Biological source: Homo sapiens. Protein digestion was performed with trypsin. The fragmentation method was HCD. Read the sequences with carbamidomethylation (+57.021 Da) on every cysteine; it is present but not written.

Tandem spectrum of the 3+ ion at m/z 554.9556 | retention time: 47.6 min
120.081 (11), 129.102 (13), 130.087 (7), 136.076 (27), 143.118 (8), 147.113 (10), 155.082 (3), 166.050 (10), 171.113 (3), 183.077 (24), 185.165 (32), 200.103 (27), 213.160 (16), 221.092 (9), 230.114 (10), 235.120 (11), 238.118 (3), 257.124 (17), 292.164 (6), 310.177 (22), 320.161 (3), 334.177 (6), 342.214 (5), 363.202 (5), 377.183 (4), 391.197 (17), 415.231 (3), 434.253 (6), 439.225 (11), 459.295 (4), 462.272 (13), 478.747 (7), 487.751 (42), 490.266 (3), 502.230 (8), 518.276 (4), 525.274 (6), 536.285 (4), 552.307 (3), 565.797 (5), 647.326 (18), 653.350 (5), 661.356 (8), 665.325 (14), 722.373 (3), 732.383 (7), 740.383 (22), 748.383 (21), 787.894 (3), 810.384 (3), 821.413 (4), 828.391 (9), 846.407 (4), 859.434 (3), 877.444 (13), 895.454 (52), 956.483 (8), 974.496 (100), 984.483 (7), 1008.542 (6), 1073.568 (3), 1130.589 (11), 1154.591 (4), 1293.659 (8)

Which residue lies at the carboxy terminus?
The residue is lysine (K).

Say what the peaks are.
147.113 (y1), 310.177 (y2), 552.307 (y4), 653.350 (y5), 740.383 (y6), 877.444 (y7), 974.496 (y8), 487.751 (y8²⁺), 1073.568 (y9), 1130.589 (y10), 565.797 (y10²⁺), 1293.659 (y11), 647.326 (y11²⁺), 732.383 (y13²⁺), 200.103 (b2), 257.124 (b3), 129.102 (y1-H2O), 130.087 (y1-NH3), 292.164 (y2-H2O), 722.373 (y6-H2O), 859.434 (y7-H2O), 956.483 (y8-H2O), 478.747 (y8-H2O²⁺), 787.894 (y14-NH3²⁺), 183.077 (b2-NH3), 143.118 (int(GI-CO)), 171.113 (int(GI)), 221.092 (int(YG)), 235.120 (int(PH)), 320.161 (int(YGV)), 334.177 (int(GIY)), 391.197 (int(GIYG)), 536.285 (int(PHSTL)), 665.325 (int(PHSTLE)), 136.076 (imm(Y))

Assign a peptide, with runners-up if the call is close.
AQGIYGVPHSTLEYK
Probability: 0.99

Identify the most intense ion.
It is y8 at m/z 974.496: the last 8 residues (PHSTLEYK), charge 1+.

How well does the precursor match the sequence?
m/z (calc) = 554.9544; error = +2.2 ppm.

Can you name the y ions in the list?
y1, y2, y4, y5, y6, y7, y8, y9, y10, y11 and y13.

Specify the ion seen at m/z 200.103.
m/z 200.103 = b2; the first 2 residues (AQ), charge 1+.